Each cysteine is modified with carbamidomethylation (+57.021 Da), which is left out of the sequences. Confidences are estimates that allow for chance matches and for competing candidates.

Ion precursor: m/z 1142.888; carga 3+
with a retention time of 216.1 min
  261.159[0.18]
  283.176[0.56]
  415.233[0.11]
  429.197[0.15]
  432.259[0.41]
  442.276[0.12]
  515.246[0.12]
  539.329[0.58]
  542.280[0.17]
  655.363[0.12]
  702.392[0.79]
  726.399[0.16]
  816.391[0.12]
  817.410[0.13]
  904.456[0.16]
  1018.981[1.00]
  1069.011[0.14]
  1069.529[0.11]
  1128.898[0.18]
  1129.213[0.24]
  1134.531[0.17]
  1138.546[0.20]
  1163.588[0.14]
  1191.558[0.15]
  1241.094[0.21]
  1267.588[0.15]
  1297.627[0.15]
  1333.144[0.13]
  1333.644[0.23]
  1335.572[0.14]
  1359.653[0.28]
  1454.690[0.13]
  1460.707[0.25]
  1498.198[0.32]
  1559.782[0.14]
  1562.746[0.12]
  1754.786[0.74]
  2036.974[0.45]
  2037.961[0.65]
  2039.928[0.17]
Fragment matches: 283.176 is internal-PGK, 415.233 is b(3)-NH3, 432.259 is b(3), 442.276 is y(4), 539.329 is y(5), 702.392 is y(6), 816.391 is b(8)-NH3, 817.410 is y(7), 904.456 is y(8), 1018.981 is y(18)++, 1138.546 is y(10), 1191.558 is y(21)++, 1241.094 is y(22)++, 1267.588 is y(11), 1297.627 is y(23)++, 1333.144 is y(24)++, 1333.644 is y(24)++ iso1, 1359.653 is y(25)-H2O++, 1454.690 is y(27)++, 1498.198 is y(28)++, 1754.786 is y(15), 2036.974 is y(18), 2037.961 is y(18) iso1
Best match: (+43.01)-FLKSGDAAIVDMVPGKPMCVESFSDYPPLGR
Match confidence: very likely, 90%
Alternatives: FLK(+43.01)SGDAAIVDMVPGKPMCVESFSDYPPLGR (long shot, 5%)
The fragments leave the site open.
PTMs: carbamylation on the N-terminus; Formula: C152H236N38O46S3; Residues the ladder does not order: F1-K3, G5-A7, D11-V13, P14-K16, P17-V20, S22-F23, P28-R31

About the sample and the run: This one is from Homo sapiens. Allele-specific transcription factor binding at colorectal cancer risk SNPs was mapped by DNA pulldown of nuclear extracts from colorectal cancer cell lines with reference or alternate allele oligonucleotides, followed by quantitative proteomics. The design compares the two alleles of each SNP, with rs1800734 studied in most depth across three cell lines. Conditions of this sample: strain: LoVo. The proteins were cleaved with trypsin. Fragmentation was done with HCD.